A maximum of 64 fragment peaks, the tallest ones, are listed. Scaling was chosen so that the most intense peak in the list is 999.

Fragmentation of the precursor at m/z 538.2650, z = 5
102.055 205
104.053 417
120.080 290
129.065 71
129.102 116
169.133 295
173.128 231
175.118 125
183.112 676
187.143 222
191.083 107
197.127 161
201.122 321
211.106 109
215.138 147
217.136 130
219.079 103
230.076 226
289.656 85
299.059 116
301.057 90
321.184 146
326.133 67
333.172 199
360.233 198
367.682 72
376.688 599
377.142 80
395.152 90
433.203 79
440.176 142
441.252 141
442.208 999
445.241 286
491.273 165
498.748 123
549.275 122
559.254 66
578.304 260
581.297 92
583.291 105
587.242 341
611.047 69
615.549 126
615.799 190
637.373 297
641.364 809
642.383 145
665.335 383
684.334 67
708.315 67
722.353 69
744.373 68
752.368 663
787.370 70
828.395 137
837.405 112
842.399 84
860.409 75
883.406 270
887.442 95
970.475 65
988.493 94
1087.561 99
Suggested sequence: EVDNFVDKLKSEGETIMSSSMGKR (90%)
PTMs: none; Backbone bonds with an ion: 9 of 23; Taxon: Homo sapiens; Observed mass: 2686.289 Da; Stretches of unproven order: E1-E14, G22-K23
Peak assignments:
| m/z | ion |
|---|---|
| 175.12 | y1 |
| 360.23 | y3 |
| 491.27 | y4 |
| 578.30 | y5 |
| 289.66 | y5(2+) |
| 665.34 | y6 |
| 333.17 | y6(2+) |
| 752.37 | y7 |
| 376.69 | y7(2+) |
| 883.41 | y8 |
| 442.21 | y8(2+) |
| 498.75 | y9(2+) |
| 549.28 | y10(2+) |
| 367.68 | y7-H2O(2+) |
| 433.20 | y8-H2O(2+) |
| 211.11 | b2-H2O |
| 326.13 | b3-H2O |
| 440.18 | b4-H2O |
| 587.24 | b5-H2O |
| 722.35 | b13-H2O(2+) |
| 787.37 | b14-NH3(2+) |
| 837.41 | b15-H2O(2+) |
| 102.06 | a1 |
| 201.12 | a2 |
| 187.14 | TI-CO internal |
| 191.08 | MS-CO internal |
| 197.13 | TI-H2O internal |
| 215.14 | TI internal |
| 219.08 | MS internal |
| 230.08 | DN internal |
| 377.14 | DNF internal |
| 104.05 | immonium M |
| 120.08 | immonium F |

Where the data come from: The sample originates from Homo sapiens. Experimental condition: extract: whole proteome; method: triplex SILAC (light/medium/heavy), basic reversed-phase fractionation, Q Exactive; silac mix: light lenalidomide 1 uM, medium lenalidomide 10 uM, heavy DMSO; fraction: 19. enzyme=trypsin. The fragments were produced by HCD.